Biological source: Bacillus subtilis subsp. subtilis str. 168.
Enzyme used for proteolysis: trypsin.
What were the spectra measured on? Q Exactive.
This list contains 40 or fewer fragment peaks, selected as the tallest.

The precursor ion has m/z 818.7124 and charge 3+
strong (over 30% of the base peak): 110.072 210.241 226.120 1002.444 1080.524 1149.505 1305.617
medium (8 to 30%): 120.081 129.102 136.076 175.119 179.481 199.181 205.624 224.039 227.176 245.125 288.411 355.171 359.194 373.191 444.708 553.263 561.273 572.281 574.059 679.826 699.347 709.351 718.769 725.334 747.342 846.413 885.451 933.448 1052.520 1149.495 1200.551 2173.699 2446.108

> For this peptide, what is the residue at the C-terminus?
Arginine, i.e. R.

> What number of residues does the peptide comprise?
Number of residues: 20.

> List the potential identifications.
1. RFM[Oxidation]HHYNFPQFSVGETGPMR (confidence 95%)

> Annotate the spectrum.
* 1305.617 = y12+
* 110.072 = H immonium
* 1002.444 = b7+
* 226.120 = int(PQ)
* 1149.505 = b8+
* 1080.524 = y10+
* 747.342 = y7+
* 933.448 = y9+
* 136.076 = Y immonium
* 175.119 = y1+
* 561.273 = y5+
* 846.413 = y8+
* 120.081 = F immonium
* 725.334 = b5+
* 444.708 = b6++

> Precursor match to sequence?
The error is -0.2 ppm relative to the theoretical m/z of 818.7125.

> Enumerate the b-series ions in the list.
b5, b6, b7 and b8.

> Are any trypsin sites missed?
Missed cleavages: 1; C-terminal to R1.

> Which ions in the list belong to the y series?
y1, y5, y7, y8, y9, y10 and y12.